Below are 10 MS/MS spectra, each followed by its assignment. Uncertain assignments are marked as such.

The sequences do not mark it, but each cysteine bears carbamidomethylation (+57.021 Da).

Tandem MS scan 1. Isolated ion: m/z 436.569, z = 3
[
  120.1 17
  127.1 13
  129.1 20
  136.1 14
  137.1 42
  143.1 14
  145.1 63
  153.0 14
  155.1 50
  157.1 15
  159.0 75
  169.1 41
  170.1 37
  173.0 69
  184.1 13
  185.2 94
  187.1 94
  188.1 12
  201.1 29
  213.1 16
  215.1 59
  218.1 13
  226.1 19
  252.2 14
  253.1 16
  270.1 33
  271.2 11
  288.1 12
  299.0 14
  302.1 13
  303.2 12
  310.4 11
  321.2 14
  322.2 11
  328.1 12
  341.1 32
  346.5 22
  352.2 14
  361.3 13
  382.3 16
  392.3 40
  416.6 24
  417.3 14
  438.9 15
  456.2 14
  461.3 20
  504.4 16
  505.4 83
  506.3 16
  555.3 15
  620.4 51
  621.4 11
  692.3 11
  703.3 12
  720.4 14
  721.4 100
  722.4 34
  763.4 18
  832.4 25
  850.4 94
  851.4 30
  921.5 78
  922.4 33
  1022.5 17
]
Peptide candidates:
1. VDATAETDLAK(+8.01)R(+10.01) - confident, 99%
Calculated mass: 1306.6848 Da | Intensity explained: 48% | Cleavages seen: 10 of 11 | Order not fixed by the main ion series: V1-D2
Ions assigned:
  721.4 y6+
  187.1 a2+
  850.4 y7+
  185.2 y1+
  505.4 y4+
  921.5 y8+
  215.1 b2+
  620.4 y5+
  392.3 y3+
  722.4 y6+ iso1
  922.4 y8+ iso1
  851.4 y7+ iso1
  461.3 y8++
  1022.5 y9+
  506.3 y4+ iso1
  253.1 y4++
  321.2 y2+
  361.3 y6++
  621.4 y5+ iso1

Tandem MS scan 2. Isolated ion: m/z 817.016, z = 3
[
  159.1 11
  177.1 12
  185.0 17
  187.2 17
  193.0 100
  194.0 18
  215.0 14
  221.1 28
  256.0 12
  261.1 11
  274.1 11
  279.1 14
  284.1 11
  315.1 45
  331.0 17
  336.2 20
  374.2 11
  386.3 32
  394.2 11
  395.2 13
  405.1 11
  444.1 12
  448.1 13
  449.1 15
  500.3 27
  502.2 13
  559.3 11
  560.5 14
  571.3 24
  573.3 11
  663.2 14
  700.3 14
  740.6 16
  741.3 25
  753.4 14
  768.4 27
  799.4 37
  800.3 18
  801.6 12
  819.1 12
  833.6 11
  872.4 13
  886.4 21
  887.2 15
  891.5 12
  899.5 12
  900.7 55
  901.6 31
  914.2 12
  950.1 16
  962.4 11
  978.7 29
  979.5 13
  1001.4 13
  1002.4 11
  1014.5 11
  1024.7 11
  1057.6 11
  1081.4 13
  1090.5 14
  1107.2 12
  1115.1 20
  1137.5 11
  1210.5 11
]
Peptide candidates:
1. GYDSAGVGFDGGNDK(+8.01)DWEANACK(+8.01) - confident, 99%
Calculated mass: 2448.0259 Da | Intensity explained: 44% | Cleavages seen: 13 of 22 | Order not fixed by the main ion series: G1-Y2, S4-A5, G8-D14, C22-K23
Ions assigned:
  193.0 a2+
  900.7 y16++
  315.1 y2+
  386.3 y3+
  978.7 y18++
  221.1 b2+
  500.3 y4+
  571.3 y5+
  886.4 y7+
  1115.1 y21++
  336.2 b3+
  950.1 y17++
  887.2 y7+ iso1
  700.3 y6+
  1001.4 y8+
  159.1 imm. W
  1057.6 y20++
  1137.5 y9+
  405.1 b4-H2O+

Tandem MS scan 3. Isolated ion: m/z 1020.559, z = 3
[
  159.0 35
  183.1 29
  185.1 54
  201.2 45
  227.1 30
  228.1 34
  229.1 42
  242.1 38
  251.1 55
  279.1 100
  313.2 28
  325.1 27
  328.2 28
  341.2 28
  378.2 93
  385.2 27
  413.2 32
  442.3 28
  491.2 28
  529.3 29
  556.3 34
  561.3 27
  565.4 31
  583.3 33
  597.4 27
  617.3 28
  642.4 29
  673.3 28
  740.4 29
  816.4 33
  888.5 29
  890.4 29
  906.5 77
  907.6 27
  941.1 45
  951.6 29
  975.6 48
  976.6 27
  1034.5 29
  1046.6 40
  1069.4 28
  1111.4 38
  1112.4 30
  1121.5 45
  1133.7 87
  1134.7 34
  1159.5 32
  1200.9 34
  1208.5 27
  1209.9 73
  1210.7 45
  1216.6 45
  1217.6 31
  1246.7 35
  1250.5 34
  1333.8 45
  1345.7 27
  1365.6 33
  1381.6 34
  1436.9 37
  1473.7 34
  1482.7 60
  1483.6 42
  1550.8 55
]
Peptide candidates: none found

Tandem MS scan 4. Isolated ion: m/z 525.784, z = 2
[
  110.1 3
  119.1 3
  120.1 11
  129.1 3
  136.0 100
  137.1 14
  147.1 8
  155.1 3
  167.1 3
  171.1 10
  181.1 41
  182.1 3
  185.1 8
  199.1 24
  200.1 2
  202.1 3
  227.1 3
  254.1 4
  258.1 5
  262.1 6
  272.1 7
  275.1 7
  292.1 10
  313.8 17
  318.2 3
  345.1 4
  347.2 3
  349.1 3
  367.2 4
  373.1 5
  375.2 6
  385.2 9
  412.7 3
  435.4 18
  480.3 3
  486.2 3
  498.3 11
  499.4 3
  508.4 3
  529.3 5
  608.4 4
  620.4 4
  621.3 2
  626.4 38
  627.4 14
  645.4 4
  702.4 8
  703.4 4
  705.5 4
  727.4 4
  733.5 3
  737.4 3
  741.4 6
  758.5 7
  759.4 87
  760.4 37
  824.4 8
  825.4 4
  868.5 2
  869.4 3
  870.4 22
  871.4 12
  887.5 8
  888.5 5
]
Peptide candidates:
1. YQGGFLISR(+10.01) - confident, 99%
Calculated mass: 1049.5533 Da | Intensity explained: 44% | Cleavages seen: 8 of 8 | Order not fixed by the main ion series: none
Ions assigned:
  759.4 y7+
  760.4 y7+ iso1
  870.4 y8-NH3+
  435.4 y8-H2O++
  871.4 y8-NH3+ iso1
  498.3 y4+
  120.1 imm. F
  292.1 b2+
  385.2 y3+
  185.1 y1+
  887.5 y8+
  702.4 y6+
  272.1 y2+
  275.1 b2-NH3+
  741.4 y7-H2O+
  888.5 y8+ iso1
  254.1 y2-H2O+
  645.4 y5+
  367.2 y3-H2O+
  703.4 y6+ iso1
  499.4 y4+ iso1
  480.3 y4-H2O+
  349.1 b3+
  167.1 y1-H2O+
  869.4 y8-H2O+

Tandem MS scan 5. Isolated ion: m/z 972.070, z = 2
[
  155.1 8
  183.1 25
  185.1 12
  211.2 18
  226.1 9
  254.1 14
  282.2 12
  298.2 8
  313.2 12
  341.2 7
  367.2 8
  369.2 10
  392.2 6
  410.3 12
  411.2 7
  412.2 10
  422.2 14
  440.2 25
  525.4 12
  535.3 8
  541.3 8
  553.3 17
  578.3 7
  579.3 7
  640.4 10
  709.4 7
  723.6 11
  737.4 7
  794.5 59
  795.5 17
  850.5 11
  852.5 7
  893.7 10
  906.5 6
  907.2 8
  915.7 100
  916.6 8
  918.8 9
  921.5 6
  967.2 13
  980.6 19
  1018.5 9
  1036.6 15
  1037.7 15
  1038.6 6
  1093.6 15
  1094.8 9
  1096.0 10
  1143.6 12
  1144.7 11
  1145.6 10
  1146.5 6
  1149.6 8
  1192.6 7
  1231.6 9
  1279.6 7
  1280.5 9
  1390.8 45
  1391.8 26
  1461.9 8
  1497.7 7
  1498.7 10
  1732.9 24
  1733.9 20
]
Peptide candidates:
1. IPPSSAPTVLSVPAGTTIVK(+8.01) - confident, 98%
Calculated mass: 1942.1230 Da | Intensity explained: 56% | Cleavages seen: 11 of 19 | Order not fixed by the main ion series: P3-S5, P7-T8, P13-I18
Ions assigned:
  915.7 y19++
  794.5 y8+
  1390.8 y14+
  1391.8 y14+ iso1
  183.1 a2+
  1732.9 y18+
  1733.9 y18+ iso1
  980.6 y10+
  211.2 b2+
  795.5 y8+ iso1
  553.3 b6+
  1093.6 y11+
  254.1 y2+
  525.4 a6+
  850.5 b9+
  893.7 y9+
  1094.8 y11+ iso1
  367.2 y3+ or a4+
  1461.9 y15+
  155.1 y1+
  1149.6 b12+
  535.3 b6-H2O+
  1192.6 y12+
  906.5 y19-H2O++

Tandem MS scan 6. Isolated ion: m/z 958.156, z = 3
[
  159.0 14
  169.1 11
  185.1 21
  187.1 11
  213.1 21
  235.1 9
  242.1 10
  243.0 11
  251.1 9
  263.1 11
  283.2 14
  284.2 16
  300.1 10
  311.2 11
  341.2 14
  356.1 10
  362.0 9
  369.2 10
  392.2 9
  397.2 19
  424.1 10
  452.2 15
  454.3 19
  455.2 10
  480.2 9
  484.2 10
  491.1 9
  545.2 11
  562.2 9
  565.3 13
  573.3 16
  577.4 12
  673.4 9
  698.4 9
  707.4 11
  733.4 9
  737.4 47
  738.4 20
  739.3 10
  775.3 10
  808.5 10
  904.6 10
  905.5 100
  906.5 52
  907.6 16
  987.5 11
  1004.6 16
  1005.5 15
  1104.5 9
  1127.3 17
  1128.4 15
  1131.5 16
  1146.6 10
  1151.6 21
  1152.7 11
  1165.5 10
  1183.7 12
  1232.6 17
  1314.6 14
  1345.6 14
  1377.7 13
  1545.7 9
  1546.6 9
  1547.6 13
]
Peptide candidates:
1. IVTSASTDLQDYTYYFVPAPWLSVK(+8.01) - confident, 98%
Calculated mass: 2871.4462 Da | Intensity explained: 46% | Cleavages seen: 12 of 24 | Order not fixed by the main ion series: I1-V2, T3-D8, L9-D11, Y12-T13, P20-W21, S23-K25
Ions assigned:
  905.5 y8+
  906.5 y8+ iso1
  737.4 y6+
  185.1 a2+
  213.1 b2+
  1151.6 y10+
  738.4 y6+ iso1
  454.3 y4+
  1004.6 y9+
  1131.5 b11+
  159.0 imm. W
  341.2 y3+
  1314.6 y11+
  1152.7 y10+ iso1
  987.5 y9-NH3+
  369.2 y6++
  775.3 b8+
  808.5 y7+
  698.4 b13++

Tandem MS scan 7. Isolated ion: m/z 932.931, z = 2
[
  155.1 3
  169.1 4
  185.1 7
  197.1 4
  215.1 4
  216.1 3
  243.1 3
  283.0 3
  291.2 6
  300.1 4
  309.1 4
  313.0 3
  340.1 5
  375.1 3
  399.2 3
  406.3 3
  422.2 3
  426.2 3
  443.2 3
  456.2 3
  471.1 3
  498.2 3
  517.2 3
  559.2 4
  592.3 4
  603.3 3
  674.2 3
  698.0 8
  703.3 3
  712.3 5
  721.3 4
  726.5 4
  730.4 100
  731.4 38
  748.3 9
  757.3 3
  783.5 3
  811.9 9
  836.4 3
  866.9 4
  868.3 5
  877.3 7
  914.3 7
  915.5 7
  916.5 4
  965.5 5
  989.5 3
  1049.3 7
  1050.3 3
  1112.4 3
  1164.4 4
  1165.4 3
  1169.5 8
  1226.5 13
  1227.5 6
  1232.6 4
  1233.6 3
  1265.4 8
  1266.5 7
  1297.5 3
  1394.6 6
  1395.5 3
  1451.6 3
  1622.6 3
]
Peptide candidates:
1. LEGGGGPAGGFEDEGEDK(+8.01)K(+8.01) - confident, 99%
Calculated mass: 1863.8457 Da | Intensity explained: 30% | Cleavages seen: 15 of 18 | Order not fixed by the main ion series: L1-E2, G15-E16
Ions assigned:
  1226.5 y11+
  811.9 y17++
  698.0 y13++
  1169.5 y10+
  1394.6 y13+
  1227.5 y11+ iso1
  291.2 y2+
  965.5 y8+
  721.3 y6+
  300.1 b3+
  592.3 y5+
  215.1 a2+
  726.5 y14++
  836.4 y7+
  471.1 b6+
  1112.4 y9+
  1395.5 y13+ iso1
  1297.5 y12+
  703.3 y6-H2O+
  155.1 y1+
  243.1 b2+
  783.5 y16++
  517.2 y4-H2O+
  406.3 y3+
  1451.6 y14+
  443.2 a6+
  1622.6 y17+

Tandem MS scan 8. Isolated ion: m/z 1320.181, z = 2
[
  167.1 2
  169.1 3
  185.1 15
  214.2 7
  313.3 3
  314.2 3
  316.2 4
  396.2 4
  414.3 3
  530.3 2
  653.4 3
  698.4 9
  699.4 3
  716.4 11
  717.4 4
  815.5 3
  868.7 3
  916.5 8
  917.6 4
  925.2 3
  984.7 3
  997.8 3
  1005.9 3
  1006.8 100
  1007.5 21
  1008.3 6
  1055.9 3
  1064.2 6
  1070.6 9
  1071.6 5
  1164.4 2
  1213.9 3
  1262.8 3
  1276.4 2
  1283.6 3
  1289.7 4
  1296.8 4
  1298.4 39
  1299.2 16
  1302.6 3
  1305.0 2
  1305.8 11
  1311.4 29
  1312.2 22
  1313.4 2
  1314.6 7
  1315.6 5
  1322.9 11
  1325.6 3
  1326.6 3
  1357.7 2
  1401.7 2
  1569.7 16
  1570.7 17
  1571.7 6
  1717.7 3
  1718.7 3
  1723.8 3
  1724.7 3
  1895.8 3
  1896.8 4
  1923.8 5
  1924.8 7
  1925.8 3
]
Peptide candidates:
1. VNVTVDYIR(+10.01)PASPATETVPAFSER(+10.01) - confident, 99%
Calculated mass: 2638.3506 Da | Intensity explained: 63% | Cleavages seen: 15 of 23 | Order not fixed by the main ion series: V1-N2, P10-A11, P13-E16, P19-S22
Ions assigned:
  1006.8 y18++
  1311.4 parent-H2O++
  1570.7 y15+ iso1
  1569.7 y15+
  185.1 y1+
  716.4 y6+
  698.4 y6-H2O+
  1070.6 b9+
  916.5 y8+
  214.2 b2+
  1314.6 y12+
  1924.8 b18+ iso1
  1064.2 y19++
  1923.8 b18+
  1071.6 b9+ iso1
  1315.6 y12+ iso1
  396.2 b4-H2O+
  1296.8 y12-H2O+
  917.6 y8+ iso1
  717.4 y6+ iso1
  868.7 y16++
  1724.7 b16+ iso1
  925.2 y17++
  414.3 b4+
  314.2 y2+
  313.3 b3+
  815.5 y7+
  1718.7 y16-H2O+ iso1
  1717.7 y16-H2O+
  1325.6 b12+
  1213.9 y22++
  1723.8 b16+
  1326.6 b12+ iso1
  1401.7 y13+
  167.1 y1-H2O+
  530.3 y4-H2O+

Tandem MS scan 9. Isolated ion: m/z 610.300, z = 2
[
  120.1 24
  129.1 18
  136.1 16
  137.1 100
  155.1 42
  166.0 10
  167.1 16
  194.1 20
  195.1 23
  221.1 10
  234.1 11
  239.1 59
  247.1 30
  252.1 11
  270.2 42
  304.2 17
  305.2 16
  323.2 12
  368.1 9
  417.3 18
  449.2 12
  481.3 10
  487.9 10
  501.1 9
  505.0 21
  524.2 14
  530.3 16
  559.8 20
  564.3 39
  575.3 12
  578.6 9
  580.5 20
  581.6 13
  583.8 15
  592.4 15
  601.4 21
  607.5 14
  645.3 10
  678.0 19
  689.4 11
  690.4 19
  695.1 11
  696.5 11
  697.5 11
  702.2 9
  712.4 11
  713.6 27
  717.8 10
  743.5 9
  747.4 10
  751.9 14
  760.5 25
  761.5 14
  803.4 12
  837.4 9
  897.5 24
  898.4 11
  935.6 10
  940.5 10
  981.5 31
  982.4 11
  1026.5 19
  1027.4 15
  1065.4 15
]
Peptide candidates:
1. GK(+8.01)EHDDIFDK(+8.01) - confident, 99%
Calculated mass: 1218.5852 Da | Intensity explained: 41% | Cleavages seen: 8 of 9 | Order not fixed by the main ion series: G1-K2
Ions assigned:
  137.1 y1-H2O+
  270.2 y2+
  155.1 y1+
  760.5 y6+
  897.5 y7+
  120.1 imm. F
  601.4 parent-H2O++
  194.1 b2+
  690.4 b6+
  1026.5 y8+
  417.3 y3+
  530.3 y4+
  1065.4 b9+
  1027.4 y8+ iso1
  761.5 y6+ iso1
  803.4 b7+
  575.3 b5+
  323.2 b3+
  898.4 y7+ iso1
  166.0 a2+
  645.3 y5+

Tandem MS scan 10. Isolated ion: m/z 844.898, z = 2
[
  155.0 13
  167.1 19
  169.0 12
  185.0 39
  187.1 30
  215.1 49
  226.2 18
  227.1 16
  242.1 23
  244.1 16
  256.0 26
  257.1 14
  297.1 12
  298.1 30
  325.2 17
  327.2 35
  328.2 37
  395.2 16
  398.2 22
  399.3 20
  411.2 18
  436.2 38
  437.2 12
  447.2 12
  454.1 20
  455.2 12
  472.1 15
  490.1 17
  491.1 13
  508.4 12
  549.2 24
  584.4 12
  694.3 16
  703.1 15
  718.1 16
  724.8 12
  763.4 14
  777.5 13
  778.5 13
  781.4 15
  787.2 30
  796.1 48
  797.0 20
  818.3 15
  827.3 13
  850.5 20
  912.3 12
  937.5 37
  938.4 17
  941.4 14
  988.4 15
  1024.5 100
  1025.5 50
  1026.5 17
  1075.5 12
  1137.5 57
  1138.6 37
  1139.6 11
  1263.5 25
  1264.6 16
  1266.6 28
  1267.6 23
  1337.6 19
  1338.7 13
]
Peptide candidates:
1. SS(+79.97)PAELSSSSQHLLR(+10.01) - leaning, 65%
2. S(+79.97)SPAELSSSSQHLLR(+10.01) - doubtful, 35%
Ions assigned (top candidate):
  1024.5 y9+
  1137.5 y10+
  1025.5 y9+ iso1
  796.1 parent-H3PO4++
  185.0 y1+
  937.5 y8+
  1138.6 y10+ iso1
  298.1 y2+
  1266.6 y11+
  1267.6 y11+ iso1
  454.1 b5-H3PO4+
  850.5 y7+
  167.1 y1-H2O+
  1337.6 y12+
  411.2 y3+
  938.4 y8+ iso1
  325.2 b4-H3PO4+
  718.1 y13++
  395.2 a4+
  763.4 y6+
  1338.7 y12+ iso1

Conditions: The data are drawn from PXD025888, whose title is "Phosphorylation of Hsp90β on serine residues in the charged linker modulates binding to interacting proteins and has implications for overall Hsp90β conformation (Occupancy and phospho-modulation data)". Sampled organism(s): Homo sapiens. Hsp90β immunopurified, SDS-PAGE, trypsin/LysC digestion, SILAC heavy reference mixed 1:1; or miST digestion with TiO2 phosphopeptide enrichment. Orbitrap Fusion, nanoLC C18, PRM or DDA. The data come from Orbitrap Fusion. Fragment m/z values are accurate only to about 0.5.